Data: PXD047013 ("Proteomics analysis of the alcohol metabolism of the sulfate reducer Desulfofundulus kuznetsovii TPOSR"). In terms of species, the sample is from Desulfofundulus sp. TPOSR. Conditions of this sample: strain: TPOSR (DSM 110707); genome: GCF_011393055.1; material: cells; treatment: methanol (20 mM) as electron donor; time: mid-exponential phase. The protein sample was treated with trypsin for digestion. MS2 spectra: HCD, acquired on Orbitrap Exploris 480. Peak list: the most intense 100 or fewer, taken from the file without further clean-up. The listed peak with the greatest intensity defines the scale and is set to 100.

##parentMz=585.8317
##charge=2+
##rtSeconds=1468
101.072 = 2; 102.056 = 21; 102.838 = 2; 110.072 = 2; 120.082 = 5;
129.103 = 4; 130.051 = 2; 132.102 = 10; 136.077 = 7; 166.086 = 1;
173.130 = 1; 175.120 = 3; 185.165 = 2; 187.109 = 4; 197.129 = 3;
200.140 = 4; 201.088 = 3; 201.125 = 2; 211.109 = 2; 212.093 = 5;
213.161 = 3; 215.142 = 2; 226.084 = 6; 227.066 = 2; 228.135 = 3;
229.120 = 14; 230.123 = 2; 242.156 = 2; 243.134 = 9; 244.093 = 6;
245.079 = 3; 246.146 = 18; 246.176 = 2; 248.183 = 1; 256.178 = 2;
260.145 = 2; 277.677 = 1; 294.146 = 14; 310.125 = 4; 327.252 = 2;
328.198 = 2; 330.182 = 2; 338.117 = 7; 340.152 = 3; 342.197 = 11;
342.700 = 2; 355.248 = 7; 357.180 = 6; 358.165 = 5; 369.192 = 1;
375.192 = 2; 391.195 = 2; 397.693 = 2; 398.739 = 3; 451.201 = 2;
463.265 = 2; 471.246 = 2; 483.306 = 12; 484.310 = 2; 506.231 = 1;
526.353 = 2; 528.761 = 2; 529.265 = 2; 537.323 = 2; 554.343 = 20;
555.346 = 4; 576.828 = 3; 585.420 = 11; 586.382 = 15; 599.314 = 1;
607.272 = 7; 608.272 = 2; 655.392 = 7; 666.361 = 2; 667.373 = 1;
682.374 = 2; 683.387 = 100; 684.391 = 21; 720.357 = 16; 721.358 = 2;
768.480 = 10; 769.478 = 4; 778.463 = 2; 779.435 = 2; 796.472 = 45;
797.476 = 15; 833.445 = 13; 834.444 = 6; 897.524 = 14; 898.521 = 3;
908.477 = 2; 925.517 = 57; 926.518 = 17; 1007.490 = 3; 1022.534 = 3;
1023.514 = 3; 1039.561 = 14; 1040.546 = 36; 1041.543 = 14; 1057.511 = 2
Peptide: RVVQAEIENL
Probability: 0.99
Lower-ranked matches: none found
Modified residues: none | Formula: C50H87N15O17 | Calculated monoisotopic mass: 1169.6404 Da | Bonds covered: 8 of 9 | Observed mass: 1169.649 Da | Termini: one end was not made by the enzyme | Residues whose order the peaks leave open: R1-V2
Marked peaks: 101.07 immonium Q, 102.06 immonium E, 132.10 y1, 201.09 int(AE), 215.14 int(EI-CO), 226.08 int(EN-H2O), 228.14 y2-H2O, 229.12 y2-NH3, 230.12 y2-NH3 isotope, 243.13 int(EI), 244.09 int(EN), 246.15 y2, 256.18 b2, 277.68 b5^2+, 327.25 a3, 342.20 b6^2+, 342.70 b6^2+ isotope, 355.25 b3, 357.18 y3-H2O, 358.17 y3-NH3, 375.19 y3, 398.74 b7^2+, 463.27 b8^2+, 471.25 y4-NH3, 483.31 b4, 484.31 b4 isotope, 526.35 a5, 537.32 b5-NH3, 554.34 b5, 555.35 b5 isotope, 576.83 precursor-H2O^2+, 599.31 y5-H2O, 655.39 a6, 666.36 b6-NH3, 683.39 b6, 684.39 b6 isotope, 768.48 a7, 769.48 a7 isotope, 778.46 b7-H2O, 779.44 b7-NH3, 796.47 b7, 797.48 b7 isotope, 897.52 a8, 898.52 a8 isotope, 908.48 b8-NH3, 925.52 b8, 926.52 b8 isotope, 1022.53 b9-NH3, 1039.56 b9